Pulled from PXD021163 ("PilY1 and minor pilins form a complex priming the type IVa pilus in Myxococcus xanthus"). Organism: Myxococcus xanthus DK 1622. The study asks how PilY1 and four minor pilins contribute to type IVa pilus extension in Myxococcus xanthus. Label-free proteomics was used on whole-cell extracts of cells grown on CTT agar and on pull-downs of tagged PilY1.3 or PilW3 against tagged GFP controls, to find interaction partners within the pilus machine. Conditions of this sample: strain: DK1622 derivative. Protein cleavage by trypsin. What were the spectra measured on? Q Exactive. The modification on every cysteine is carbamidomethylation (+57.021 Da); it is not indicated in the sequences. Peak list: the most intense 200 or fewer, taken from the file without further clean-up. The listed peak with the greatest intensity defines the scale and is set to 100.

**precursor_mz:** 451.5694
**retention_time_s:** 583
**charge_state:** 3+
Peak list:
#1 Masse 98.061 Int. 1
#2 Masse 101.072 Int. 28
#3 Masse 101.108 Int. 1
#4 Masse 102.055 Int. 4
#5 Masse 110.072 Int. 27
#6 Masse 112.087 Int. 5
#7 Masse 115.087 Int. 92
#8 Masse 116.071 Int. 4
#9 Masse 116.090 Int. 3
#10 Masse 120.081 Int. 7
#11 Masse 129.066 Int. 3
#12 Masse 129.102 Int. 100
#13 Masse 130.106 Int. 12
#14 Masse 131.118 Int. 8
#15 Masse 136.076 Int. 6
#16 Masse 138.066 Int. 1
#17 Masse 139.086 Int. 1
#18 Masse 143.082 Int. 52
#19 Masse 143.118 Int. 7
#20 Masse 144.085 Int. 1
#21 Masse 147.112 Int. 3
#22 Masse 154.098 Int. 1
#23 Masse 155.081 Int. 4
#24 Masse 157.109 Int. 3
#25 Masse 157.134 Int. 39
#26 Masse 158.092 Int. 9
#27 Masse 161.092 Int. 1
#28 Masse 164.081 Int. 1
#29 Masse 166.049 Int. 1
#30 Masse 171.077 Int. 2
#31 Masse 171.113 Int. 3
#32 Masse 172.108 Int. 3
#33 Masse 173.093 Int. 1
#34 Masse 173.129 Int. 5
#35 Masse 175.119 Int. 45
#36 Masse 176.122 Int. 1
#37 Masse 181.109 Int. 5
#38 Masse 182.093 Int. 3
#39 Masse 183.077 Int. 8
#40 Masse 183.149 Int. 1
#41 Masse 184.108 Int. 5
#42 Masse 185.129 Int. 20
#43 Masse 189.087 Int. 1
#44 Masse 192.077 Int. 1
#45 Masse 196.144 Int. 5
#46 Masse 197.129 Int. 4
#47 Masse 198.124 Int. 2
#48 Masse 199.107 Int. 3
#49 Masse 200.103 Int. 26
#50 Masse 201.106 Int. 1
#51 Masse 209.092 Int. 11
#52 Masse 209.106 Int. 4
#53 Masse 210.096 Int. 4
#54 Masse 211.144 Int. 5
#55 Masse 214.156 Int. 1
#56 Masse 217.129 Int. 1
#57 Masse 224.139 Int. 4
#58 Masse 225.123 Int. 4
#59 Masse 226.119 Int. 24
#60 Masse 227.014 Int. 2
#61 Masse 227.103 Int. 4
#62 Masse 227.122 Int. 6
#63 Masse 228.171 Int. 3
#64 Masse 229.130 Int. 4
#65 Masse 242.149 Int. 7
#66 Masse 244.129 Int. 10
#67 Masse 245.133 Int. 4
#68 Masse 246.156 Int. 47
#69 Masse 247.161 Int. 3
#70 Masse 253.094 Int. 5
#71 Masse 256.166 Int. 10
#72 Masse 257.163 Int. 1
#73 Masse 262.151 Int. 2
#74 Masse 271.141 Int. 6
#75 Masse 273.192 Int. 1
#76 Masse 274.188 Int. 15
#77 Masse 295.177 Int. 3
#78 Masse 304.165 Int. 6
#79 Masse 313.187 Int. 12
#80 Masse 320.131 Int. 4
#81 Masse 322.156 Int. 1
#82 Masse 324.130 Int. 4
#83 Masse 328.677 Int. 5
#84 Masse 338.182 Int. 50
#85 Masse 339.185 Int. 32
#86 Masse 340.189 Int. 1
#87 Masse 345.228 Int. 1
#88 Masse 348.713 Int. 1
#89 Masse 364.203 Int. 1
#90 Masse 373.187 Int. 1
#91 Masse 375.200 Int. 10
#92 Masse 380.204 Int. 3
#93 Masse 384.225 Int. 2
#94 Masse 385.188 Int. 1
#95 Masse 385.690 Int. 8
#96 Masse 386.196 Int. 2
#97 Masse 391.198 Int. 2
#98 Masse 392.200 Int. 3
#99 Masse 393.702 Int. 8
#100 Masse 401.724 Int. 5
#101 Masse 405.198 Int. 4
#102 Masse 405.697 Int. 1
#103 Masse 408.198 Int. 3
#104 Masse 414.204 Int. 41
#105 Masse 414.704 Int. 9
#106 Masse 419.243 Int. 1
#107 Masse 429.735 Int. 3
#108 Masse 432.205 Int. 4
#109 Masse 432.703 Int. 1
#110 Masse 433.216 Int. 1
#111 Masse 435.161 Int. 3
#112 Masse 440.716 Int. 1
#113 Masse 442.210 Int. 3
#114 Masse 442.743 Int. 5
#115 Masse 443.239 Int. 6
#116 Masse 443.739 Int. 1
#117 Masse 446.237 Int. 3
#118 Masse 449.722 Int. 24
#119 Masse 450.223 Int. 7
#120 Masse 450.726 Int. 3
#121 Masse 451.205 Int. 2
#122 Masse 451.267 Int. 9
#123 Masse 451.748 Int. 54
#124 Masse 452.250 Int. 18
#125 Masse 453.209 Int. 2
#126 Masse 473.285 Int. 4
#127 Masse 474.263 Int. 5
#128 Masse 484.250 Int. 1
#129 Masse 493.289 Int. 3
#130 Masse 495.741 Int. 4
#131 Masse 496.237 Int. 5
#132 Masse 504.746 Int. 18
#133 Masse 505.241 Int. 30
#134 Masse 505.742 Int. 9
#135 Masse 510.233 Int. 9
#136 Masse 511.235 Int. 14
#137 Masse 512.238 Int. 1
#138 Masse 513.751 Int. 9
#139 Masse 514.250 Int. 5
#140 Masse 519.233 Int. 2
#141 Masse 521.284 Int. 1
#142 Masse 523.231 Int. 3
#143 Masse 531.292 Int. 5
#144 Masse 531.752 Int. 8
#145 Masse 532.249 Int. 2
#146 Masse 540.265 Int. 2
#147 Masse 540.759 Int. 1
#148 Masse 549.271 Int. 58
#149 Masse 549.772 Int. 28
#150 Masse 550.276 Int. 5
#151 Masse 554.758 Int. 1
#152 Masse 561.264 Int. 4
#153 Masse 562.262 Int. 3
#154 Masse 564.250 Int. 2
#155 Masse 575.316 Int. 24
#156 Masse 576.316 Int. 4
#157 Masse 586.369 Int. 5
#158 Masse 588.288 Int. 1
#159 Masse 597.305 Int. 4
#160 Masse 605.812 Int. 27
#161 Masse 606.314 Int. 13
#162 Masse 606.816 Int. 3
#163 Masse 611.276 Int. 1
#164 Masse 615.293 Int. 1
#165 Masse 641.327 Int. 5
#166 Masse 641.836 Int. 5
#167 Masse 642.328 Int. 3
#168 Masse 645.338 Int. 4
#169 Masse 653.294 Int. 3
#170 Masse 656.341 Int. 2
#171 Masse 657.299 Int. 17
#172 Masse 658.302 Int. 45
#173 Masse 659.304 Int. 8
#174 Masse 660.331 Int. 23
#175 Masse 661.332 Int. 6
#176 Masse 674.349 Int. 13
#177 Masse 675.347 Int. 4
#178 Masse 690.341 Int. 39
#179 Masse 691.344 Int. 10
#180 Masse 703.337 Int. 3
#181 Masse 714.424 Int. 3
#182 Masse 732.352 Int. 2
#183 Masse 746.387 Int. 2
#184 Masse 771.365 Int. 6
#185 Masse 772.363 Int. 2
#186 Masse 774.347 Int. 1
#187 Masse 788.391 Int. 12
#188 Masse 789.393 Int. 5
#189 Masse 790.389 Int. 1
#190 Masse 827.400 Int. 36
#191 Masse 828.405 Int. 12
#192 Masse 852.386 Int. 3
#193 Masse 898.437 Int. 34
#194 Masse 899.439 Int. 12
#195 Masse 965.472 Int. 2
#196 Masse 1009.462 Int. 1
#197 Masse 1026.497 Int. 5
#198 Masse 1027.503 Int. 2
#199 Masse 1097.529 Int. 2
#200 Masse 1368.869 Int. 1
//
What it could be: {"AALAQAHDTVEAR": 0.99}
Mods: none | Elemental formula: C56H93N19O20 | Explained intensity: 53% | Cleavages seen: 12 of 12 | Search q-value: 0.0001 | Protein match: DUF4340 domain-containing protein (MXAN_0446, Q1DF57) | Protein positions: 258-270 | Taxon: Myxococcus xanthus | Measured neutral mass: 1351.686 Da | Residues whose order the peaks leave open: none
Interpreted peaks: immonium Q at 101.07, immonium E at 102.06, immonium H at 110.07, immonium R-NH3 at 112.09, a2+ at 115.09, a2+ isotope at 116.09, b2+ at 143.08, b2+ isotope at 144.09, y1-H2O+ at 157.11, internal-AL-CO at 157.13, y1-NH3+ at 158.09, internal-AQ-CO at 172.11, y1+ at 175.12, y1+ isotope at 176.12, internal-AL at 185.13, internal-AQ at 200.10, internal-AQ isotope at 201.11, a3+ at 228.17, y2-NH3+ at 229.13, y2+ at 246.16, y2+ isotope at 247.16, internal-HD at 253.09, b3+ at 256.17, internal-AQA at 271.14, internal-LAQ at 313.19, internal-AHD at 324.13, y3+ at 375.20, internal-ALAQ at 384.23, y7-H2O++ at 405.20, y7-H2O++ isotope at 405.70, internal-AQAH at 408.20, y7++ at 414.20, y7++ isotope at 414.70, y8-H2O++ at 440.72, y8++ at 449.72, y8++ isotope at 450.22, y8++ 2nd isotope at 450.73, y4+ at 474.26, y9-H2O++ at 504.75, y9-NH3++ at 505.24, y9-NH3++ isotope at 505.74, y9++ at 513.75, y9++ isotope at 514.25, y10-H2O++ at 540.27, y10-NH3++ at 540.76, y10++ at 549.27, y10++ isotope at 549.77, y10++ 2nd isotope at 550.28, y5+ at 575.32, y5+ isotope at 576.32, y11-NH3++ at 597.31, y11++ at 605.81, y11++ isotope at 606.31, y11++ 2nd isotope at 606.82, y12++ at 641.33, y6+ at 690.34, y6+ isotope at 691.34, y7+ at 827.40, y7+ isotope at 828.41, y8+ at 898.44, y8+ isotope at 899.44, y9-NH3+ at 1009.46, y9+ at 1026.50, y9+ isotope at 1027.50, y10+ at 1097.53
Looks chimeric with: DKFGDYR/2 at m/z 450.71, with b2+ at 244.13, y2+ at 338.18, b3+ at 391.20, y3+ at 453.21, y4+ at 510.23, y5+ at 657.30